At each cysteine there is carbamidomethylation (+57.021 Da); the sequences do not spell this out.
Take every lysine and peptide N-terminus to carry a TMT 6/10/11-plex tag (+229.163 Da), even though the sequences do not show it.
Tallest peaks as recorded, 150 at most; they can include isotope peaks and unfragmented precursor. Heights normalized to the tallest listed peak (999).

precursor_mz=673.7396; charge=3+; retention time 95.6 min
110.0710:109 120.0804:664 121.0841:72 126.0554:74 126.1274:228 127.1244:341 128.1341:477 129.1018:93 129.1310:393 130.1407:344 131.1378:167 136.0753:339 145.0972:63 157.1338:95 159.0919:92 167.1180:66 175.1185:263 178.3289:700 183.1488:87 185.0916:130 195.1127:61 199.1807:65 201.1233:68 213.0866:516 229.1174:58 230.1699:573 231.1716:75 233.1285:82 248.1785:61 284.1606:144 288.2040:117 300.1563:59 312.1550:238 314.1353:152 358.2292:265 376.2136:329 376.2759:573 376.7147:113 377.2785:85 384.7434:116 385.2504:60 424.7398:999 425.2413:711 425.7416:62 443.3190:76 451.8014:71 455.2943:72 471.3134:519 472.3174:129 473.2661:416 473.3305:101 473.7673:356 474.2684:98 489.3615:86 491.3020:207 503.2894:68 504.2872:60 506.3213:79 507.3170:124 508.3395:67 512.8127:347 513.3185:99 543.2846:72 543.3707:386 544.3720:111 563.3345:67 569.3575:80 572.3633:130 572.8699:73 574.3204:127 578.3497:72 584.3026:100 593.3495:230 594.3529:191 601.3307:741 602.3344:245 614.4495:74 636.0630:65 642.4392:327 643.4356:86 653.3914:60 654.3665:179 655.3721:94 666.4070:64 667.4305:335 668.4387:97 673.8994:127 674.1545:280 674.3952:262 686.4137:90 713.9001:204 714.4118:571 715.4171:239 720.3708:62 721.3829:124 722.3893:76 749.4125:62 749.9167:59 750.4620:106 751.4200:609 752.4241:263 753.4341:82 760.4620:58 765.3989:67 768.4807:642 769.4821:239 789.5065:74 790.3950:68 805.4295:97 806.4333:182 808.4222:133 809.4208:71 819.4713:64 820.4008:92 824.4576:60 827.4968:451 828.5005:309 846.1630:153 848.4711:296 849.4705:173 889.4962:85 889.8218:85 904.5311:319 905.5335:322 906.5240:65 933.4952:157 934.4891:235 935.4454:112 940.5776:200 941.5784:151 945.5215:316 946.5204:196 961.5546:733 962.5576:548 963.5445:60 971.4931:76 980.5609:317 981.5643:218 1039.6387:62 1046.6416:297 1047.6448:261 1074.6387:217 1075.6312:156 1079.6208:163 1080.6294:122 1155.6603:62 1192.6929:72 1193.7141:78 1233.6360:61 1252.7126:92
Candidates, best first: {"QLPVTPDVLIIPSELR": 0.99}
Intensity explained: 35% | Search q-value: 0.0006 | Protein: DNA polymerase alpha subunit B (POLA2, Q14181) | Location: 530-545 | Specificity: one end was not made by the enzyme | Residues the ladder does not order: P3-V4, P6-D7, P12-E14
Matched peaks: 601.3307 y5, 425.2413 int. PDVL, 768.4807 b5, 230.1699 intact tag, 714.4118 y6, 471.3134 b2, 128.1341 reporter, 827.4968 y7, 129.1310 reporter, 130.1407 reporter, 127.1244 reporter, 667.4305 b4, 980.5609 b7, 828.5005 y7 isotope, 358.2292 b1, 175.1185 y1, 602.3344 y5 isotope, 769.4821 b5 isotope, 715.4171 y6 isotope, 312.1550 int. PDV, 126.1274 reporter, 981.5643 b7 isotope, 940.5776 y8, 131.1378 reporter, 1079.6208 b8, 314.1353 int. TPD, 941.5784 y8 isotope, 472.3174 b2 isotope, 1080.6294 b8 isotope, 288.2040 y2, 750.4620 b5-H2O, 584.3026 y5-NH3, 668.4387 b4 isotope, 443.3190 a2, 231.1716 intact tag isotope, 1192.6929 b9, 1039.6387 y9, 963.5445 b7-NH3

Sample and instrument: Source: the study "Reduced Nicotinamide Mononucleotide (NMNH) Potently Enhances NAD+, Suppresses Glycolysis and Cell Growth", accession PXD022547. The sample is from Homo sapiens. The sample: material: cultured cells. The digesting enzyme was trypsin. Instrument = Orbitrap Fusion Lumos; fragmentation = HCD.